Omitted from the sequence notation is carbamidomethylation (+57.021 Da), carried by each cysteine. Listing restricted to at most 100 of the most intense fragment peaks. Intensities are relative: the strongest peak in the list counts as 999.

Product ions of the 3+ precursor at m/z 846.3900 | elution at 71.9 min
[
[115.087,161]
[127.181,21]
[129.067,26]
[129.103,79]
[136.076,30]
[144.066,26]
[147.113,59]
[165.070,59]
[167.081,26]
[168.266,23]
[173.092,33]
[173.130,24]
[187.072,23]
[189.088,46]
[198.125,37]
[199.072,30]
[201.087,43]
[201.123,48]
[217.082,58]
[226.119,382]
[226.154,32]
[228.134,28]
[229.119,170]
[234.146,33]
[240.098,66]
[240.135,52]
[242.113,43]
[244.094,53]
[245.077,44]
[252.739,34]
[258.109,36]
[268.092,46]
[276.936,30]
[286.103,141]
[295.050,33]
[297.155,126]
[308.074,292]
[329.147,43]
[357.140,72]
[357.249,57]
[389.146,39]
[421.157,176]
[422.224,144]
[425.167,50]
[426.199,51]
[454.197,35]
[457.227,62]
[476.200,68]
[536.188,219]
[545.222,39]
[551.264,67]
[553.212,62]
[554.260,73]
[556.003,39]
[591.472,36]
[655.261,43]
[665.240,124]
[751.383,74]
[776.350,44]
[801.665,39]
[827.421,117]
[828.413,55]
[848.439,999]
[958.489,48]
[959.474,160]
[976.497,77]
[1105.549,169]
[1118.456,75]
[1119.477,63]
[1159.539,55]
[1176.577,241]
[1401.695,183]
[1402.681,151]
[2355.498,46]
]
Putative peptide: DTSATSQSVN[Deamidated]GSPQAEQPSLESTSK (90%); or DTSATSQ[Deamidated]SVNGSPQAEQPSLESTSK (10%)
Localization is not certain.
PTMs: deamidation on N10
Calculated monoisotopic mass: 2536.1413 Da
Share of listed intensity explained: 60%
Protein: Zinc finger C3HC-type protein 1 (ZC3HC1, Q86WB0)
Position in protein: 51-75
Protein's organism: Homo sapiens
Interpreted peaks (top candidate): 147.113 y1; 234.146 y2; 422.224 y4; 551.264 y5; 751.383 y7; 848.439 y8; 976.497 y9; 1105.549 y10; 1176.577 y11; 1401.695 y13; 217.082 b2; 476.200 b5; 129.103 y1-H2O; 958.489 y9-H2O; 959.474 y9-NH3; 1159.539 y11-NH3; 199.072 b2-H2O; 286.103 b3-H2O; 357.140 b4-H2O; 545.222 b6-H2O; 1118.456 b12-H2O; 189.088 a2; 173.092 AT internal; 173.130 SL-CO internal; 198.125 PQ-CO internal; 201.087 AE internal; 201.123 SL internal; 226.119 PQ internal; 240.098 EQ-H2O internal; 242.113 GSP internal; 258.109 EQ internal; 297.155 PQA internal; 329.147 QAE internal; 426.199 PQAE internal; 554.260 PQAEQ internal

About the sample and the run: The sample was prepared from Homo sapiens. Proteolysis: trypsin. The fragmentation method was HCD.